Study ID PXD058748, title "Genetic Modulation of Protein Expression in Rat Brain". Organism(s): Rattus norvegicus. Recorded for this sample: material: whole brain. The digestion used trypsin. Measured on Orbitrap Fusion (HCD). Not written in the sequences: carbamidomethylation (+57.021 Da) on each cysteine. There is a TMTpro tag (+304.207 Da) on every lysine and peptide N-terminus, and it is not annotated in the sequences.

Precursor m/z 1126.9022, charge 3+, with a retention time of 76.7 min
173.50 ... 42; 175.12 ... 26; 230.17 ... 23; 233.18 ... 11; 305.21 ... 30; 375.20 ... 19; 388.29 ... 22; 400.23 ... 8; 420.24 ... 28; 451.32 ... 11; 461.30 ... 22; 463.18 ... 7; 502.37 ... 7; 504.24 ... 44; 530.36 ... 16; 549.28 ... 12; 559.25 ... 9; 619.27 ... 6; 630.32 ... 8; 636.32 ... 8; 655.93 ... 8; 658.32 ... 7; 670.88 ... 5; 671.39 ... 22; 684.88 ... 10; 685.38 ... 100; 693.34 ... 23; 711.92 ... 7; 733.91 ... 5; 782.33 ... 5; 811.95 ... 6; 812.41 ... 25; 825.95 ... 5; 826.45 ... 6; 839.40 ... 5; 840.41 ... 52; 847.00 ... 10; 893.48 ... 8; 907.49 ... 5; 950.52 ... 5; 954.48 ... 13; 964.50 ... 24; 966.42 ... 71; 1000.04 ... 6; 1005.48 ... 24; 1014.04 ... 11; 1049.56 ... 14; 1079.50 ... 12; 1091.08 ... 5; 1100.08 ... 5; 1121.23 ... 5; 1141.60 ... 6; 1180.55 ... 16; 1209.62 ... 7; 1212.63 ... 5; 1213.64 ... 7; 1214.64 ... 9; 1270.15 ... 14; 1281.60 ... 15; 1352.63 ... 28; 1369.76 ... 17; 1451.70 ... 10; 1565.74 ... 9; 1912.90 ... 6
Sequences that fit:
* DESGFPKPPSYNVATTLPSYDEAER, 99%
Modifications: only the fixed ones | Chemical formula: C138[13C]14H230N32[15N]4O50 | Error: -1.9 ppm | Intensity explained: 72% | Backbone bonds with an ion: 20 of 24 | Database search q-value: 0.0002 | From protein: NEDD4 family-interacting protein 1 (Ndfip1, Q5U2S1) | Protein's organism: Rattus norvegicus | Residues whose order the peaks leave open: P6-K7, P9-S10, P18-S19, A23-E24
Annotated peaks:
  175.12 y1
  305.21 tag ion
  375.20 y3
  420.24 b1
  463.18 int(PSYD)
  502.37 int(PK-28)
  504.24 y4
  530.36 int(PK)
  549.28 b2
  559.25 int(PPSYN)
  619.27 y5
  636.32 b3
  658.32 int(PPSYNV)
  685.38 b7^2
  693.34 b4
  733.91 b8^2
  782.33 y6
  812.41 a5
  825.95 b10^2
  826.45 b10^2 isotope
  840.41 b5
  907.49 b11^2
  964.50 b12^2
  966.42 y8
  1005.48 y18^2
  1014.04 b13^2
  1049.56 b14^2
  1079.50 y9
  1091.08 b15-18^2
  1100.08 b15^2
  1121.23 precursor-17^3
  1141.60 b16-18^2
  1180.55 y10
  1270.15 y20^2
  1281.60 y11
  1352.63 y12
  1369.76 b7
  1451.70 y13
  1565.74 y14
  1912.90 y17